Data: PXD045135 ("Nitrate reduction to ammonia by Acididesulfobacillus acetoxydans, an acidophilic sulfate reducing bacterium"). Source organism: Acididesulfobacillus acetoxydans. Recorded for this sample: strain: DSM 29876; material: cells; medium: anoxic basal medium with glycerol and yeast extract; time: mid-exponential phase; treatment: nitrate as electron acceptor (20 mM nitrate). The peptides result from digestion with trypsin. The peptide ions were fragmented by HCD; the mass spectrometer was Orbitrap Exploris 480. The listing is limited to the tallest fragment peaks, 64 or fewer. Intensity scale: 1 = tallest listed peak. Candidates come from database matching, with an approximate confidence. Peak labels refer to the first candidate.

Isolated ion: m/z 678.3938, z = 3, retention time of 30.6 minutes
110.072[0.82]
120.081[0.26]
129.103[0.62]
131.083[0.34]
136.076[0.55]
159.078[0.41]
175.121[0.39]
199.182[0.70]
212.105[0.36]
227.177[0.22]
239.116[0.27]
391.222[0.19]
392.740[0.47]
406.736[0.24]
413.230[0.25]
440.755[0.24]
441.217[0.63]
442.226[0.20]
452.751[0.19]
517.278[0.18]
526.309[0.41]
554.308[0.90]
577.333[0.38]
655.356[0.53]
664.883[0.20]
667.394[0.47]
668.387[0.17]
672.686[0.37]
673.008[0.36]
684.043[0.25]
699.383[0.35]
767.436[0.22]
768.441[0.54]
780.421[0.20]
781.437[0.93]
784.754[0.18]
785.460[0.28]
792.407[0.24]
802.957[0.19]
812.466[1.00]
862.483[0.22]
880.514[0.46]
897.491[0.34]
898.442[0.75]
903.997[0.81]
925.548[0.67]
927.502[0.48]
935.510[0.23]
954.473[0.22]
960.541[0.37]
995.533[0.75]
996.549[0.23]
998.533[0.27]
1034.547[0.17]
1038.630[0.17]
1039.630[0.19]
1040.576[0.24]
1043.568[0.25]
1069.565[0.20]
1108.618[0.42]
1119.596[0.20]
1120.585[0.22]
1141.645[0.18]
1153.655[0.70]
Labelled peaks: 175.121 is y(1) | 441.217 is y(3) | 554.308 is y(4) | 667.394 is y(5) | 781.437 is y(6) | 391.222 is y(6)^2+ | 880.514 is y(7) | 440.755 is y(7)^2+ | 995.533 is y(8) | 1108.618 is y(9) | 802.957 is y(13)^2+ | 903.997 is y(15)^2+ | 960.541 is y(16)^2+ | 227.177 is b(2) | 699.383 is b(6) | 812.466 is b(7) | 406.736 is b(7)^2+ | 925.548 is b(8) | 1038.630 is b(9) | 1153.655 is b(10) | 577.333 is b(10)^2+ | 862.483 is y(7)-H2O | 199.182 is a(2) | 110.072 is imm(H) | 1039.630 is b(9) M+1
Leading candidate: ILSDRNLLLDVNLIHER [99%]
Modified residues: none
Theoretical neutral mass: 2032.1429 Da
Explained intensity: 51%
Bonds covered: 13 of 16
From protein: ABC transporter (DEACI_1323, A0A8S0X4A8)
Protein's organism: Acididesulfobacillus acetoxydans
Neutral mass: 2032.160 Da
Looks chimeric with: SALPNSEILIHQPLIGGHGLSGQATEIEIHTR (5+, m/z 678.57): 159.078 is b(2) | 413.230 is y(3) | 526.309 is y(4) | 655.356 is y(5) | 768.441 is y(6) | 998.533 is y(8) | 1069.565 is y(9)